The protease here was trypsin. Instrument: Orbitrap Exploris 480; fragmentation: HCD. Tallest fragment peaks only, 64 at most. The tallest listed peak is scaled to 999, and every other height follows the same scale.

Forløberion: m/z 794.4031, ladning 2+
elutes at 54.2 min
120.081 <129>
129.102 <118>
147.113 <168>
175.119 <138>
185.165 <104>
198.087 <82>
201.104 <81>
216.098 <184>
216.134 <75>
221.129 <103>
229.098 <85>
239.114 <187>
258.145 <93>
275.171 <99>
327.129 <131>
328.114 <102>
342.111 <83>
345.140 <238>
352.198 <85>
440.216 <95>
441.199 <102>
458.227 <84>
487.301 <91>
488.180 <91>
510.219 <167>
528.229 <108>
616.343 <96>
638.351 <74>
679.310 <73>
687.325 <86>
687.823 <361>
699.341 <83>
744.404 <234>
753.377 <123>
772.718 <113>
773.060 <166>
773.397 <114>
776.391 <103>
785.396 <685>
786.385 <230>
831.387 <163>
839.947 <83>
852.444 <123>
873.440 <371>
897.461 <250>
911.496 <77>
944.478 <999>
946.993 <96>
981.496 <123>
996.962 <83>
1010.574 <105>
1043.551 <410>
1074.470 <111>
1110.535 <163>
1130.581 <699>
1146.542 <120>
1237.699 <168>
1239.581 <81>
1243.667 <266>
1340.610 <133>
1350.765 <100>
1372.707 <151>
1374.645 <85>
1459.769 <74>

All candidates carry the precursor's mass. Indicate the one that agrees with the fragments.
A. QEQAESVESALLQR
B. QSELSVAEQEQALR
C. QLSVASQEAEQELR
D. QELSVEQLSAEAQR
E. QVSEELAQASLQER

QSELSVAEQEQALR, choice B. Count the b and y ions that match: 1 for A, 13 for B, 1 for C, 3 for D and 1 for E.

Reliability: 99%
Ion assignments:
y1: 175.119
b2-18: 198.087
b2: 216.098
int(SVA): 258.145
b3-18: 327.129
b3-17: 328.114
b3: 345.140
b4-18: 440.216
b4-17: 441.199
b4: 458.227
y4: 487.301
b5-17: 528.229
y5: 616.343
y6: 744.404
p-18^2: 785.396
y7: 873.440
y8: 944.478
y9: 1043.551
y10: 1130.581
y11: 1243.667
y12: 1372.707